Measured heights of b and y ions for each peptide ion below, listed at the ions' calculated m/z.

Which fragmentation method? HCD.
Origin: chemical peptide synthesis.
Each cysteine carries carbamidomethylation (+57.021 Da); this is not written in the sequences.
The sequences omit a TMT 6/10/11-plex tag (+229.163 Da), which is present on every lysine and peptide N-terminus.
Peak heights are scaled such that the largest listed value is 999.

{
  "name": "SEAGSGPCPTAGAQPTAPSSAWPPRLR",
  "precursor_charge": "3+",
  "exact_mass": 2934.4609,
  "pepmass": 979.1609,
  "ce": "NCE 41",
  "peakList": [[175.119, 150, "y1"], [288.203, 60, "y2"], [317.202, 80, "b1"], [319.708, 70, "y5 2+"], [446.245, 240, "b2"], [517.282, 190, "b3"], [541.357, 50, "y4"], [574.303, 230, "b4"], [583.825, 100, "y10 2+"], [619.344, 50, "y11 2+"], [638.410, 200, "y5"], [661.335, 410, "b5"], [718.357, 999, "b6"], [815.410, 40, "b7"], [824.489, 90, "y6"], [846.452, 30, "y16 2+"], [895.526, 40, "y7"], [975.440, 879, "b8"], [981.021, 30, "y19 2+"], [982.558, 40, "y8"], [1069.590, 40, "y9"], [1109.563, 40, "y21 2+"], [1166.643, 250, "y10"], [1173.541, 100, "b10"], [1210.100, 40, "y24 2+"], [1237.680, 60, "y11"], [1244.578, 80, "b11"], [1245.619, 40, "y25 2+"], [1301.599, 110, "b12"], [1338.728, 70, "y12"], [1372.636, 80, "b13"], [1435.781, 190, "y13"], [1500.695, 50, "b14"], [1691.898, 40, "y16"]]
}

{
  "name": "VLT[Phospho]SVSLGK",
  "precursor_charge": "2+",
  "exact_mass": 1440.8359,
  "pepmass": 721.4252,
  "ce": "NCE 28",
  "peakList": [[329.239, 669, "b1"], [376.276, 170, "y1"], [433.297, 420, "y2"], [442.323, 549, "b2"], [546.381, 200, "y3"], [623.337, 90, "b3"], [633.413, 639, "y4"], [710.369, 40, "b4"], [732.482, 240, "y5"], [809.437, 150, "b5"], [819.514, 999, "y6"], [1000.528, 50, "y7"], [1009.553, 40, "b7"], [1113.612, 70, "y8"]]
}

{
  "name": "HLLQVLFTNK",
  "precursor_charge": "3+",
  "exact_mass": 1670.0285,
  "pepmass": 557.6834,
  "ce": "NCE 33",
  "peakList": [[296.187, 20, "y3 2+"], [297.202, 30, "b3 2+"], [361.232, 999, "b4 2+"], [367.229, 40, "b1"], [369.721, 20, "y4 2+"], [376.276, 90, "y1"], [410.766, 490, "b5 2+"], [467.308, 60, "b6 2+"], [480.313, 60, "b2"], [490.319, 200, "y2"], [591.366, 290, "y3"], [593.397, 130, "b3"], [721.456, 150, "b4"], [738.435, 260, "y4"], [820.524, 100, "b5"], [851.519, 60, "y5"], [933.608, 50, "b6"], [950.587, 10, "y6"]]
}

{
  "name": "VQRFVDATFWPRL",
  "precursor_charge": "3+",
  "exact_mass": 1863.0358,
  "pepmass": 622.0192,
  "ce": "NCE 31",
  "peakList": [[132.102, 20, "y1"], [307.203, 120, "b3 2+"], [329.239, 40, "b1"], [380.737, 20, "b4 2+"], [385.256, 80, "y3"], [430.271, 40, "b5 2+"], [457.297, 20, "b2"], [487.785, 999, "b6 2+"], [523.303, 40, "b7 2+"], [571.335, 80, "y4"], [573.827, 60, "b8 2+"], [647.361, 180, "b9 2+"], [718.404, 80, "y5"], [740.401, 160, "b10 2+"], [819.451, 60, "y6"], [890.488, 320, "y7"], [1005.515, 60, "y8"], [1251.652, 20, "y10"]]
}

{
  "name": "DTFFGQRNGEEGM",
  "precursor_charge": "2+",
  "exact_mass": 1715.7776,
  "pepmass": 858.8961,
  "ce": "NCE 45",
  "peakList": [[150.058, 220, "y1"], [207.080, 120, "y2"], [336.122, 30, "y3"], [345.197, 999, "b1"], [446.245, 589, "b2"], [593.313, 729, "b3"], [691.339, 30, "b10 2+"], [740.382, 340, "b4"], [792.331, 40, "y7"], [797.403, 210, "b5"], [920.389, 20, "y8"], [925.462, 120, "b6"], [977.411, 60, "y9"], [1124.479, 50, "y10"], [1271.547, 30, "y11"], [1372.595, 80, "y12"]]
}

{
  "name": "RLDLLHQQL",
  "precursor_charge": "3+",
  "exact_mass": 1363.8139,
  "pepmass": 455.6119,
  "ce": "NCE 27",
  "peakList": [[132.102, 40, "y1"], [260.160, 80, "y2"], [307.695, 220, "b3 2+"], [364.237, 40, "b4 2+"], [388.219, 30, "y3"], [420.779, 150, "b5 2+"], [489.308, 999, "b6 2+"], [525.278, 20, "y4"], [553.338, 639, "b7 2+"], [614.382, 10, "b3"], [617.367, 80, "b8 2+"], [751.446, 20, "y6"], [840.550, 60, "b5"], [977.609, 10, "b6"]]
}

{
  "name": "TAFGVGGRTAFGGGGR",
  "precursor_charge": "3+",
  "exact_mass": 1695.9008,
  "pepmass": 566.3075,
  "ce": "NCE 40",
  "peakList": [[175.119, 430, "y1"], [232.140, 20, "y2"], [275.640, 30, "y6 2+"], [289.162, 30, "y3"], [331.218, 290, "b1"], [346.183, 140, "y4"], [402.255, 420, "b2"], [403.205, 579, "y5"], [468.244, 40, "y10 2+"], [488.282, 180, "b8 2+"], [496.755, 110, "y11 2+"], [538.806, 60, "b9 2+"], [546.289, 70, "y12 2+"], [549.323, 330, "b3"], [550.273, 500, "y6"], [574.325, 120, "b10 2+"], [574.800, 220, "y13 2+"], [606.345, 999, "b4"], [621.310, 470, "y7"], [647.859, 70, "b11 2+"], [648.334, 260, "y14 2+"], [676.370, 120, "b12 2+"], [683.852, 310, "y15 2+"], [704.880, 140, "b13 2+"], [705.413, 410, "b5"], [722.358, 589, "y8"], [733.391, 150, "b14 2+"], [761.902, 320, "b15 2+"], [819.456, 140, "b7"], [935.481, 30, "y10"], [992.502, 60, "y11"], [1148.592, 30, "y13"]]
}

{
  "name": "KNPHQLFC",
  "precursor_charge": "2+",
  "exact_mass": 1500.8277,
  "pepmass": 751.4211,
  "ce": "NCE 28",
  "peakList": [[179.048, 110, "y1"], [326.117, 60, "y2"], [439.201, 20, "y3"], [468.295, 250, "b4 2+"], [532.324, 809, "b5 2+"], [567.260, 20, "y4"], [587.428, 80, "b1"], [588.866, 999, "b6 2+"], [662.401, 889, "b7 2+"], [701.471, 160, "b2"], [704.318, 40, "y5"], [798.524, 20, "b3"], [801.371, 90, "y6"], [915.414, 20, "y7"], [935.583, 100, "b4"], [1063.641, 20, "b5"]]
}

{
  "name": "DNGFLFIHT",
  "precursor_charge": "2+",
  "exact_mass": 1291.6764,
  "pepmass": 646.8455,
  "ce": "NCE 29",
  "peakList": [[257.124, 939, "y2"], [345.197, 310, "b1"], [370.208, 100, "y3"], [474.751, 60, "y8 2+"], [516.262, 30, "b3"], [517.277, 60, "y4"], [587.316, 569, "b8 2+"], [663.330, 130, "b4"], [776.414, 430, "b5"], [777.429, 140, "y6"], [923.482, 789, "b6"], [948.494, 70, "y8"], [1036.567, 999, "b7"]]
}

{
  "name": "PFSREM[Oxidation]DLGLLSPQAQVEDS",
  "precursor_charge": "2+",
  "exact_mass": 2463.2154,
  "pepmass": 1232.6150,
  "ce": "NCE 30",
  "peakList": [[221.077, 43, "y2"], [449.188, 87, "y4"], [474.291, 87, "b2"], [577.246, 130, "y5"], [648.284, 87, "y6"], [696.363, 43, "b10 2+"], [717.424, 43, "b4"], [752.905, 43, "b11 2+"], [796.421, 130, "b12 2+"], [846.467, 87, "b5"], [873.395, 999, "y8"], [908.977, 174, "b14 2+"], [944.495, 130, "b15 2+"], [960.427, 391, "y9"], [993.503, 43, "b6"], [1008.525, 304, "b16 2+"], [1058.059, 130, "b17 2+"], [1073.511, 87, "y10"], [1108.529, 391, "b7"], [1122.580, 87, "b18 2+"], [1180.094, 130, "b19 2+"], [1186.595, 43, "y11"], [1221.614, 130, "b8"], [1243.616, 43, "y12"], [1278.635, 43, "b9"], [1356.701, 87, "y13"], [1391.719, 130, "b10"], [1504.803, 174, "b11"], [1591.835, 217, "b12"]]
}

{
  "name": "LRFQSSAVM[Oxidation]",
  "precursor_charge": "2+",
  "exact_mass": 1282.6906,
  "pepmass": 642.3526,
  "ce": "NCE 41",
  "peakList": [[166.053, 869, "y1"], [265.122, 200, "y2"], [343.254, 320, "b1"], [387.745, 150, "b4 2+"], [431.261, 190, "b5 2+"], [474.777, 999, "b6 2+"], [499.355, 170, "b2"], [510.295, 569, "b7 2+"], [559.830, 120, "b8 2+"], [646.424, 330, "b3"], [774.482, 90, "b4"], [861.514, 140, "b5"], [948.546, 539, "b6"], [1019.584, 609, "b7"]]
}

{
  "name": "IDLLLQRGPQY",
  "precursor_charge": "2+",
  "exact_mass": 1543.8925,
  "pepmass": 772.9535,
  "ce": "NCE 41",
  "peakList": [[182.081, 30, "y1"], [310.140, 30, "y2"], [343.254, 200, "b1"], [407.193, 130, "y3"], [458.281, 999, "b2"], [464.214, 70, "y4"], [541.350, 110, "b7 2+"], [569.861, 20, "b8 2+"], [571.365, 589, "b3"], [618.387, 20, "b9 2+"], [620.315, 90, "y5"], [682.417, 50, "b10 2+"], [684.449, 789, "b4"], [748.374, 80, "y6"], [797.533, 380, "b5"], [861.458, 130, "y7"], [925.592, 180, "b6"], [974.542, 150, "y8"], [1087.626, 579, "y9"], [1202.653, 270, "y10"]]
}

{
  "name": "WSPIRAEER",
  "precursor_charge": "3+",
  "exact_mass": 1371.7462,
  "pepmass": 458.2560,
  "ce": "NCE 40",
  "peakList": [[175.119, 639, "y1"], [304.162, 529, "y2"], [330.675, 20, "y5 2+"], [387.217, 10, "y6 2+"], [416.250, 220, "b1"], [433.204, 80, "y3"], [435.263, 100, "b5 2+"], [435.743, 80, "y7 2+"], [479.259, 110, "y8 2+"], [503.282, 999, "b2"], [504.241, 200, "y4"], [535.303, 100, "b7 2+"], [599.825, 60, "b8 2+"], [713.418, 90, "b4"], [870.479, 20, "y7"], [957.511, 10, "y8"]]
}